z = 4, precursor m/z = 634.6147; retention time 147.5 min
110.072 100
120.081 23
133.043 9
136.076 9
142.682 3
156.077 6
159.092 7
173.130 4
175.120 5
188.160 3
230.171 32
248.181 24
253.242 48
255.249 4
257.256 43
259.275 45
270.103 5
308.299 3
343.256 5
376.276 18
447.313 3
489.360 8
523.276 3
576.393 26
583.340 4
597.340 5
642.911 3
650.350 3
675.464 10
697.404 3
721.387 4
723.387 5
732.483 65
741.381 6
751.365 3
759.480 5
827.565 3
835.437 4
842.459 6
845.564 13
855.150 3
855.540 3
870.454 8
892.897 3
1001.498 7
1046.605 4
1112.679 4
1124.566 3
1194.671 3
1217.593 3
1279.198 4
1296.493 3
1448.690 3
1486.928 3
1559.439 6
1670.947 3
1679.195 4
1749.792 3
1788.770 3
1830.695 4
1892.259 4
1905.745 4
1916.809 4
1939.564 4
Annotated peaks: 110.072 = immonium H, 120.081 = immonium F, 133.043 = immonium C(cam), 159.092 = immonium W, 230.171 = tag ion, 376.276 = y1, 489.360 = y2, 576.393 = y3, 597.340 = b6^2, 650.350 = y15^3, 675.464 = y4, 697.404 = b8^2, 732.483 = y5, 759.480 = b3, 827.565 = y6-H2O, 845.564 = y6, 1046.605 = b5
Proposed sequence: [+229.1629]-K[+229.1629]GDWTFVTC[+57.0215]HIGVSLK[+229.1629]
Certainty: 99%
Modified residues: a TMT 6/10/11-plex tag on the N-terminus, a TMT 6/10/11-plex tag on K1, carbamidomethylation on C9 and a TMT 6/10/11-plex tag on K16
Molecular formula: C108[13C]12H190N25[15N]3O29S
Theoretical neutral mass: 2534.4288 Da
Cleavages seen: 11 of 15
Source protein: SCO-spondin (MGAL_10B040589, A0A8B6DPQ0)
Species: Mytilus galloprovincialis
Precursor neutral mass: 2534.430 Da
Order not shown by the fragments: G2-D3, W4-T5, V7-T8, C9-H10

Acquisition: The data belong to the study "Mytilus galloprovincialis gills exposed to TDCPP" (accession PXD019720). Organism of origin: Mytilus galloprovincialis. Experimental condition: run type: fraction series; material: gills; mixed conditions: control, solvent control (acetone) and TDCPP 10 µg/L at 7 and 28 days; extract: high pH reversed-phase peptide fraction; fraction: fraction 8. Peptides were generated by digestion with trypsin. Recorded on LTQ Orbitrap Elite.